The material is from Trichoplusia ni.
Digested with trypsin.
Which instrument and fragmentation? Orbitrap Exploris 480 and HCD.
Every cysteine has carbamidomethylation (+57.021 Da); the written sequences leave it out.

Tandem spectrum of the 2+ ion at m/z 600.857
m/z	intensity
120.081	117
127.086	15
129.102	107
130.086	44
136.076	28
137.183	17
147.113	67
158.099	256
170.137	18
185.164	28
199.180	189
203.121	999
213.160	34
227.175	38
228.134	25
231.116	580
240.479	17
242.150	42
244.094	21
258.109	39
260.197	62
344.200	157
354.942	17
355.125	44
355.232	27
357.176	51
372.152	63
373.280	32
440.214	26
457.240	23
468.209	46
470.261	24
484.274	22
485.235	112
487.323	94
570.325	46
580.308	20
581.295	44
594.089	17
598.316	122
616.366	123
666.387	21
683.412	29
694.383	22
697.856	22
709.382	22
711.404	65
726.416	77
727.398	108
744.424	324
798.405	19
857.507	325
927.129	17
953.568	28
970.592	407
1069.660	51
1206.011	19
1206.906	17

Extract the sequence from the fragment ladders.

Charge 2+ and m/z 600.857 put the neutral mass of the precursor at 1199.699 Da.

From a start of water plus a proton (19.018), the y ions read from the C-terminal end:
y1 147.113: +128.095 = K
y2 260.197: +113.084 = L/I
y3 373.280: +113.083 = L/I
y4 487.323: +114.043 = N
y5 616.366: +129.043 = E
y6 744.424: +128.058 = Q
y7 857.507: +113.083 = L/I
y8 970.592: +113.085 = L/I
y9 1069.660: +99.068 = V
Going from the last y ion to the whole peptide (MH+): 131.05 = M

b-ion series, N-terminus onward, starting at 1.007 (a proton):
b2 231.116: +230.109 = a gap that fits E + T, or M + V (order open)
b3 344.200: +113.084 = L/I

Peptide: MVLIQENILK | calculated mass: 1199.695 Da. The masses do not tell L from I, so that choice is not read from the ladders.

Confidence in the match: 0.99
Labelled peaks:
203.12,a2
231.12,b2
970.59,y8
857.51,y7
744.42,y6
199.18,LI-CO internal
344.20,b3
616.37,y5
485.24,IQEN internal
727.40,y6-NH3
129.10,y1-H2O
487.32,y4
726.42,y6-H2O
147.11,y1
372.15,QEN internal
260.20,y2
1069.66,y9
357.18,ENI internal
130.09,y1-NH3
242.15,IQ internal
258.11,QE internal
227.18,LI internal
213.16,VL internal
373.28,y3
185.16,VL-CO internal
953.57,y8-NH3
355.23,LIQ internal
228.13,NI internal
470.26,ENIL internal
484.27,LIQE internal
244.09,EN internal